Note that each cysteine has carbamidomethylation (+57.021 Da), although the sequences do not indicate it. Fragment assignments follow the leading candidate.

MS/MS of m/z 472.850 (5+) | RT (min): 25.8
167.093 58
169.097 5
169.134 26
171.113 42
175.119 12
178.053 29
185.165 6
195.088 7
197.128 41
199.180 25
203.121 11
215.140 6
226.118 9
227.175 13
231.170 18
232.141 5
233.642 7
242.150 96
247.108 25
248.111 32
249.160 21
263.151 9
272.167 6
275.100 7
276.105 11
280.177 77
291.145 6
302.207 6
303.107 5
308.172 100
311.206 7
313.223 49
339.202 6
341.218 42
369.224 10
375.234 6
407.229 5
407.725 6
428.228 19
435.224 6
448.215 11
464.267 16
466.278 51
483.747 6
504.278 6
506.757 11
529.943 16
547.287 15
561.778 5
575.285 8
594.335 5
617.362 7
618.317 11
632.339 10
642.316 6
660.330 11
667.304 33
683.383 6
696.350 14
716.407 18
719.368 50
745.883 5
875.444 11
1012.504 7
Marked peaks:
- 175.119: y1
- 369.224: y3
- 466.278: y4
- 233.642: y4^2
- 594.335: y5
- 875.444: y8
- 1012.504: y9
- 506.757: y9^2
- 575.285: y10^2
- 696.350: y12^2
- 745.883: y13^2
- 529.943: y14^3
- 215.140: b2
- 435.224: b4
- 660.330: b7
- 197.128: b2-H2O
- 407.229: a4
- 632.339: a7
Candidate peptides: {"LTGYPAGIPVLEHHGSHQPPPR": "very high, 99%"}
Cleavages seen: 13 of 21; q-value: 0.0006

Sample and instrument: Protein cleavage by trypsin. Instrument: Q Exactive; fragmentation: HCD.